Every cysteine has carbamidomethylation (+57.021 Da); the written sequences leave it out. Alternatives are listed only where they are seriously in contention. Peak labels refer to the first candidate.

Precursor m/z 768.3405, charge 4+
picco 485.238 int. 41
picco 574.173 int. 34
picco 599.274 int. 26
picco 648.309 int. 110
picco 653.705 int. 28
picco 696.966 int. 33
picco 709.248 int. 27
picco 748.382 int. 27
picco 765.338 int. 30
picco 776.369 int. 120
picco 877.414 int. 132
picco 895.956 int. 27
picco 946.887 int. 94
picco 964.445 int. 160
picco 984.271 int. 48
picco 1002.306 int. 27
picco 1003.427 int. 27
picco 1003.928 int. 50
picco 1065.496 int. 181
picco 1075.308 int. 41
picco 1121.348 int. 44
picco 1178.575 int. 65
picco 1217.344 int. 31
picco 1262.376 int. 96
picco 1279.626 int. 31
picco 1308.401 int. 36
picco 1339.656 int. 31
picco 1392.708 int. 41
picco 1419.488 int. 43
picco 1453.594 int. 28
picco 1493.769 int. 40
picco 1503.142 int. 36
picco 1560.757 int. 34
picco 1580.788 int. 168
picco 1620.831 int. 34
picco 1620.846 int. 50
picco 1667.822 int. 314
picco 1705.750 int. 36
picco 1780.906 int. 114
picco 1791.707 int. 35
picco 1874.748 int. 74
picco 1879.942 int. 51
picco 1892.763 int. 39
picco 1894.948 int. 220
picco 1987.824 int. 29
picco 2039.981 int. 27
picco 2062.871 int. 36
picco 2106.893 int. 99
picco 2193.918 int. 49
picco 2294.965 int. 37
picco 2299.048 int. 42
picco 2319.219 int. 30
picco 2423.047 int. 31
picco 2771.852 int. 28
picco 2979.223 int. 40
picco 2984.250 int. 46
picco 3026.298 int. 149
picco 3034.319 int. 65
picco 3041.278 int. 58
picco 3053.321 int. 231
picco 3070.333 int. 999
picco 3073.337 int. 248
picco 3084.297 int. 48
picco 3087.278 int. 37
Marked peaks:
648.309 → y(5)
776.369 → y(6) +Q
877.414 → y(7) +T
964.445 → y(8) +S
1065.496 → y(9) +T
1178.575 → y(10) +L
1279.626 → y(11) +T
1392.708 → y(12) +L
1493.769 → y(13) +T
1580.788 → y(14) +S
1667.822 → y(15) +S
1780.906 → y(16) +L
1894.948 → y(17) +N
599.274 → b(6)
1791.707 → b(16)
1892.763 → b(17) +T
2106.893 → b(19) +LT
2193.918 → b(20) +S
2294.965 → b(21) +T
2423.047 → b(22) +Q
2039.981 → y(18)-H2O
1874.748 → b(17)-H2O
1987.824 → b(18)-H2O
3070.333 → prec
Proposed peptide: TPQNSADCTYNLSSTLTLTSTQYNSHK + a calcium ion in place of two protons (+37.947 Da) (site open) [90%]
Observed mass: 3069.333 Da

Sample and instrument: Biological source: Mus musculus. The sample was digested using trypsin. Acquisition was done on timsTOF Pro 2. These are deconvoluted peaks, so an ion of higher charge, the precursor included, can appear at its 1+ m/z.